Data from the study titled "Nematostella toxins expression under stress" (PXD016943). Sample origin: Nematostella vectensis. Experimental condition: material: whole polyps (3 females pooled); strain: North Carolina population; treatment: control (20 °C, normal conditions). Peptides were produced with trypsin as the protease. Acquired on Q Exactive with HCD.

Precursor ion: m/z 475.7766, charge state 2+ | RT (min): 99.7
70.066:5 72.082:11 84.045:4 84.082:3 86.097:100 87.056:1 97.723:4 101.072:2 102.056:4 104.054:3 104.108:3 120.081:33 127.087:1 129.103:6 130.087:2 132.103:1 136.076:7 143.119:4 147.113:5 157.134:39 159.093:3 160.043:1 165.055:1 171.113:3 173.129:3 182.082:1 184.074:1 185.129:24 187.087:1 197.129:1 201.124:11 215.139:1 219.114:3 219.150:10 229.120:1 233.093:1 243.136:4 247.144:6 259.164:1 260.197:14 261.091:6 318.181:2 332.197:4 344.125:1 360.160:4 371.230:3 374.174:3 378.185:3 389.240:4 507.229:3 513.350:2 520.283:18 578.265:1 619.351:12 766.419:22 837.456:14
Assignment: LAFVMELK
Estimated confidence: 0.99
Could also be: none found
Bonds covered: 7 of 7 | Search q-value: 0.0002 | Taxon: Nematostella vectensis | Precursor neutral mass: 949.539 Da
Ions assigned:
70.066 5 ?
72.082 11 Imm-V
84.045 4 Imm-E-H2O
84.082 3 Imm-K-NH3
86.097 100 Imm-L/I
87.056 1 ?
97.723 4 ?
101.072 2 ?
102.056 4 Imm-E
104.054 3 Imm-M
104.108 3 ?
120.081 33 Imm-F
127.087 1 ?
129.103 6 y1-H2O+
130.087 2 y1-NH3+
132.103 1 ?
136.076 7 ?
143.119 4 ?
147.113 5 y1+
157.134 39 a2+
159.093 3 ?
160.043 1 ?
165.055 1 ?
171.113 3 ?
173.129 3 ?
182.082 1 ?
184.074 1 ?
185.129 24 b2+
187.087 1 ?
197.129 1 ?
201.124 11 ?
215.139 1 internal EL-CO
219.114 3 internal AF
219.150 10 internal FV-CO
229.120 1 ?
233.093 1 ?
243.136 4 internal EL
247.144 6 internal FV
259.164 1 ?
260.197 14 y2+
261.091 6 internal ME
318.181 2 internal AFV
332.197 4 b3+
344.125 1 ?
360.160 4 internal VME
371.230 3 y3-H2O+
374.174 3 internal MEL
378.185 3 internal FVM
389.240 4 y3+
507.229 3 internal FVME
513.350 2 ?
520.283 18 y4+
578.265 1 ?
619.351 12 y5+
766.419 22 y6+
837.456 14 y7+